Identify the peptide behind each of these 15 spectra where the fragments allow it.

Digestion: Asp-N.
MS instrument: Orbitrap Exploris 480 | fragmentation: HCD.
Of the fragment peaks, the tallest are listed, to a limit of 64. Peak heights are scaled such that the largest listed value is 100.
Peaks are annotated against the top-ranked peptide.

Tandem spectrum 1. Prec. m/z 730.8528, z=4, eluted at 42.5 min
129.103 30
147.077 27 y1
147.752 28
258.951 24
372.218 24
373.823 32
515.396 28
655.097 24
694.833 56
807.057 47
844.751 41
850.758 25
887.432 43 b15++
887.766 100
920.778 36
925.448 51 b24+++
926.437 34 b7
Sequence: DRPEIWEGEPPC(cam)LPPRDSLNQSLSQ - 60%; or something unlisted - 40%

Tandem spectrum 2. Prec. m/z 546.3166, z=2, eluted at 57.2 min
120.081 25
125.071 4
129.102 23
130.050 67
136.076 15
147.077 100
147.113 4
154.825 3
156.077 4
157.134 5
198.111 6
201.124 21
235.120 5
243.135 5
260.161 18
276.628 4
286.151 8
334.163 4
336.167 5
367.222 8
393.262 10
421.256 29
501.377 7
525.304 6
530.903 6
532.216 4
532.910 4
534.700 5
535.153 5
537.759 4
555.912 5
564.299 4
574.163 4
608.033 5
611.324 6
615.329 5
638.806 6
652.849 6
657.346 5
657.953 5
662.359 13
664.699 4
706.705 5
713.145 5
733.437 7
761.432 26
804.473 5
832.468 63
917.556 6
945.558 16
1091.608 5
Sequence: no peptide assigned

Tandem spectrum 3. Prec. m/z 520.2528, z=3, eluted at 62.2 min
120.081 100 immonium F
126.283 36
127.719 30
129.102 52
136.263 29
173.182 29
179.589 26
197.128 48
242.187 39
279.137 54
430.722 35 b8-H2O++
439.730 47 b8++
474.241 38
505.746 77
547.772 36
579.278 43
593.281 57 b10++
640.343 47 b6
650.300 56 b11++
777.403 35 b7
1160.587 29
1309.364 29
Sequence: DRLPSAHTC(cam)FNQL - 90%
Chemical formula: C66H103N21O21S
Calculated mass: 1557.7358 Da
Matched intensity: 39%

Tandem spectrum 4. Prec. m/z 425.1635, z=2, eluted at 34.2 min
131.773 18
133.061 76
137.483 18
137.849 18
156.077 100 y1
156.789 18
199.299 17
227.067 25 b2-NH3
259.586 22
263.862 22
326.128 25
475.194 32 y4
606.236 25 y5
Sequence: DQMDGFH - 85%; or something unlisted - 15%
Chemical formula: C35H48N10O13S
Calculated mass: 848.3123 Da
Matched intensity: 44%

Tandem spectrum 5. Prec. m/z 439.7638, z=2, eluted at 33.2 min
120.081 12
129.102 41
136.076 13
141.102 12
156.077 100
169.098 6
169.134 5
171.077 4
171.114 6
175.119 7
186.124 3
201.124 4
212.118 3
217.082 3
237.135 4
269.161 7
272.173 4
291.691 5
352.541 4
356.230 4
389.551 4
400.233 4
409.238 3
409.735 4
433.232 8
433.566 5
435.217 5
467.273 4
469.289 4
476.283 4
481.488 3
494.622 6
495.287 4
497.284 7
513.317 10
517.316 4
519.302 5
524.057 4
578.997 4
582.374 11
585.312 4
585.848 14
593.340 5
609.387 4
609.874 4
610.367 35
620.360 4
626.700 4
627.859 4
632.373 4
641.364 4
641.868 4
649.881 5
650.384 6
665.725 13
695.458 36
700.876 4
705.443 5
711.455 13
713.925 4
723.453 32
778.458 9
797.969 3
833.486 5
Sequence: unidentified

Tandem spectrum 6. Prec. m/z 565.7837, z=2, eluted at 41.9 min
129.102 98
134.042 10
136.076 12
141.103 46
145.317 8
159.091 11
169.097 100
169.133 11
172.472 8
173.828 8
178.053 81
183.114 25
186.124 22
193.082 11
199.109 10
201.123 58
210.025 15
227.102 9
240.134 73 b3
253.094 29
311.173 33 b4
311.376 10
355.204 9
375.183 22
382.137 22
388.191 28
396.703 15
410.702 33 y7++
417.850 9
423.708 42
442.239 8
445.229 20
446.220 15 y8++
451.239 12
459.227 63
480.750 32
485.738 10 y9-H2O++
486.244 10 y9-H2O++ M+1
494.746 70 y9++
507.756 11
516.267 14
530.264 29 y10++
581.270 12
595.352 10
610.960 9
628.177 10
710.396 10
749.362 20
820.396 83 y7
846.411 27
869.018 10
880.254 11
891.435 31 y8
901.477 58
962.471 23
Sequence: AAPAFEPGRQS - 80%; or something unlisted - 20%

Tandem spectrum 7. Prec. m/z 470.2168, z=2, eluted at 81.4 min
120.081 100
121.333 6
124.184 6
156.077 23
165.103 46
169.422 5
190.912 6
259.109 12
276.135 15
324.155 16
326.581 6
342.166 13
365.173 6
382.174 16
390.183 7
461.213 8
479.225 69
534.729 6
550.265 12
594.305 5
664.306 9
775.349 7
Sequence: not identified

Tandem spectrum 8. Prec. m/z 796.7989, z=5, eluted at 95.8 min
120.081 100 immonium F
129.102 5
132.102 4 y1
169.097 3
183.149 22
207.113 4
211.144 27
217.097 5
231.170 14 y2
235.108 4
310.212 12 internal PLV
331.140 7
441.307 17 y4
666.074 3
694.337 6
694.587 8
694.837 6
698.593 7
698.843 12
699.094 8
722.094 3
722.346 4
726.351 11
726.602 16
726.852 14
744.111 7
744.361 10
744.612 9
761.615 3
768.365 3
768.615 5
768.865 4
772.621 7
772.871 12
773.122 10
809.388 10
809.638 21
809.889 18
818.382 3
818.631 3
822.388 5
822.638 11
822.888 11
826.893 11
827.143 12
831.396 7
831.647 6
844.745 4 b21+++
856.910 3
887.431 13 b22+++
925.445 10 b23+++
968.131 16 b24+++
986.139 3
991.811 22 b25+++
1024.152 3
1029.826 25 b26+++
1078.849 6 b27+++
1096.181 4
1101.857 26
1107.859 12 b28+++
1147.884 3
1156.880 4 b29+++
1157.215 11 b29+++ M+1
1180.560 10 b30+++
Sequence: DEEKPKKSSLC(cam)RTVEGC(cam)REELQNQANFSFAPLVL - 90%
Chemical formula: C170H275N49O57S2
Calculated mass: 3978.9568 Da
Matched intensity: 41%

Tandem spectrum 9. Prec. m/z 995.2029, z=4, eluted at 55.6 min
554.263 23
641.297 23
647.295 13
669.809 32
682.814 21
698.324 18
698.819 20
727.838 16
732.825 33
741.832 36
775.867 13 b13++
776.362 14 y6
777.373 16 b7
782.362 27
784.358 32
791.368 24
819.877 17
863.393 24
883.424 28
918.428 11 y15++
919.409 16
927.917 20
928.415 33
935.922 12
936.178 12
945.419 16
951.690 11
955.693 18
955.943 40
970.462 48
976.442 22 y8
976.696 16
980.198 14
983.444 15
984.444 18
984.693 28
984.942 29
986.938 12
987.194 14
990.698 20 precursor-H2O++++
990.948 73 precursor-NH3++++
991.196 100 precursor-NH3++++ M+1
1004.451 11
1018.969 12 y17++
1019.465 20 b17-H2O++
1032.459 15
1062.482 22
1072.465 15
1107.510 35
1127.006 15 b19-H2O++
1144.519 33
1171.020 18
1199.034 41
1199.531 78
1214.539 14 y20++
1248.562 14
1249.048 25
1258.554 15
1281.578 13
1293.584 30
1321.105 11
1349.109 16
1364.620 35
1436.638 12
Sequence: DTVFNTVWTLGC(cam)RPFM(ox)NSQRAAC(cam)IC(cam)AEEEKEEL - 55%; or something unlisted - 45%

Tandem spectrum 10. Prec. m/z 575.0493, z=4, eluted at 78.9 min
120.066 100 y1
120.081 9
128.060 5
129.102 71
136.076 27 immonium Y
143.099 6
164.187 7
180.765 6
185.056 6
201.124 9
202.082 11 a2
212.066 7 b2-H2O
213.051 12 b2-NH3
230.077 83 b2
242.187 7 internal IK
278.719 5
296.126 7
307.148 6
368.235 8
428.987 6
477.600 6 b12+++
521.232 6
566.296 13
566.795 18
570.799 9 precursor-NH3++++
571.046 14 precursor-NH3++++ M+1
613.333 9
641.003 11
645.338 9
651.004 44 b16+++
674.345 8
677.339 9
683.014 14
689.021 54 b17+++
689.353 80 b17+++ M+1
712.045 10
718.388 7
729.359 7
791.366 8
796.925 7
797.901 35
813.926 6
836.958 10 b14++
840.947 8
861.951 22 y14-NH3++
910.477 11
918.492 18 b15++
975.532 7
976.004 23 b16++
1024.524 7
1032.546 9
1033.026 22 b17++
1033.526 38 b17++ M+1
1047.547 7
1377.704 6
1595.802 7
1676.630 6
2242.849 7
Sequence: DNIKSMSEKLKRLEYDNLT - 90%
Chemical formula: C98H165N27O34S
Calculated mass: 2296.1733 Da
Matched intensity: 59%

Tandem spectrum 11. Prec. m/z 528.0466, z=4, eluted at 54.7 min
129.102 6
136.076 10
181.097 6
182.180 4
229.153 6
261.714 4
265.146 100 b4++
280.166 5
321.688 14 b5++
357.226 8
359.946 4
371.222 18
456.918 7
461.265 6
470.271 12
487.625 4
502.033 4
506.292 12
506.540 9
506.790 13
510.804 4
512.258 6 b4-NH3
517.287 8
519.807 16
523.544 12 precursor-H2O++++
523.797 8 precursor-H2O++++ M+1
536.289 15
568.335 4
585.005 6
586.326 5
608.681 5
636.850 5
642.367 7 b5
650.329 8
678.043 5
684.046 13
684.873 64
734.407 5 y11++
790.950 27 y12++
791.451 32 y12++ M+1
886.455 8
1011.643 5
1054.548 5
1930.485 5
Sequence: DTRRLDRPPSNIWKK(gg)I - 40%; or DTRRLDRPPSNIWK(gg)KI - 20%; or something unlisted - 40%
Too few site-determining ions to place the modification firmly.

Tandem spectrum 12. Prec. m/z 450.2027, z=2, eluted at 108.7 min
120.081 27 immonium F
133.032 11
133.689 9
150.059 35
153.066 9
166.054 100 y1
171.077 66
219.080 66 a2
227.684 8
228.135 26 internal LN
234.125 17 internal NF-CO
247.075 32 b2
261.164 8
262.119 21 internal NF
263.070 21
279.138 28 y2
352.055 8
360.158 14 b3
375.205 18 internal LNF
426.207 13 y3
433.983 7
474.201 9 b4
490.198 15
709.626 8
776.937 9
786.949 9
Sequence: DMLNFLM(ox) - 90%
Chemical formula: C39H62N8O12S2
Calculated mass: 898.3929 Da
Matched intensity: 63%

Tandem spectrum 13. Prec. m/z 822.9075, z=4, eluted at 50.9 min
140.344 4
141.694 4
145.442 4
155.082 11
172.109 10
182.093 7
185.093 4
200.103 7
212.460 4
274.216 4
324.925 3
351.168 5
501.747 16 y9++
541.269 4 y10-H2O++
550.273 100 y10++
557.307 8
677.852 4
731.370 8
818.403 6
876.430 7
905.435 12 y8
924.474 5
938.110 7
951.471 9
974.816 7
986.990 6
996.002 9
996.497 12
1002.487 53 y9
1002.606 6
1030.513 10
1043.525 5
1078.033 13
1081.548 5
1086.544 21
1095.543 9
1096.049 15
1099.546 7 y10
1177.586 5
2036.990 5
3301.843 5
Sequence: DERM(ox)ENDQLQLNNVLLTFPPERVNM(ox)AVA - 60%; or something unlisted - 40%

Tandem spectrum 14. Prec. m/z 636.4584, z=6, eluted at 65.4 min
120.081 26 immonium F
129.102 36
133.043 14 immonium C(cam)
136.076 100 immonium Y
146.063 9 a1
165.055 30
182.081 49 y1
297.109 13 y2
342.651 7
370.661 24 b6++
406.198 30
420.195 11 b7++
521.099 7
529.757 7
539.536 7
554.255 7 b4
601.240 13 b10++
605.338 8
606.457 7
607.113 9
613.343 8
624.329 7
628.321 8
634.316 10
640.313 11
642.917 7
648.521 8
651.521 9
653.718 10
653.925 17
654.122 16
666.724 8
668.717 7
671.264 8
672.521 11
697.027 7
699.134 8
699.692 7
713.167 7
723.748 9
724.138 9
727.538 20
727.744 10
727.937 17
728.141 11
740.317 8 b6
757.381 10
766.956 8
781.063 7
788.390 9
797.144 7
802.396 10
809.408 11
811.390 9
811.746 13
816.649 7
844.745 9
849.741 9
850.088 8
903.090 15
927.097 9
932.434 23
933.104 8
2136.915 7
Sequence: (ac)-MSRHEGVSC(cam)DAC(cam)LKGNFRGRRYKC(cam)LIC(cam)YDY - 60%; or something unlisted - 40%

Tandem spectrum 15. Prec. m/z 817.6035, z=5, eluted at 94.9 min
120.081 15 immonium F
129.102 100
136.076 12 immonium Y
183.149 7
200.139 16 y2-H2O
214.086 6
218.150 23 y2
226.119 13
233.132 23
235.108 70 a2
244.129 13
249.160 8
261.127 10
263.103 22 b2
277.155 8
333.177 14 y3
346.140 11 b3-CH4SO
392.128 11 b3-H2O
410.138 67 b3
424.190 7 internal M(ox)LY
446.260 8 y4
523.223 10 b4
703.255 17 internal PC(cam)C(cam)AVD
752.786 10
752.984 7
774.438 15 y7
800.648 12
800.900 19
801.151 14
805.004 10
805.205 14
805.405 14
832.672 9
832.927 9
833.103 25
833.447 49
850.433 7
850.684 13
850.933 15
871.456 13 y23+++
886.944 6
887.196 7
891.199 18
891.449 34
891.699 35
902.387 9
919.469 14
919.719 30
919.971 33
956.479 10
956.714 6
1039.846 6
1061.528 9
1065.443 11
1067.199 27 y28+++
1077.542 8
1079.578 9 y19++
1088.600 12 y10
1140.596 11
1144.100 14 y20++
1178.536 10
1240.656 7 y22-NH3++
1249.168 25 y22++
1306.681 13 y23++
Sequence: DFM(ox)LYAKPC(cam)C(cam)AVDPIENEEDRKKAVSNINTLLDKA - 90%
Chemical formula: C175H283N47O59S3
Calculated mass: 4082.9751 Da
Matched intensity: 39%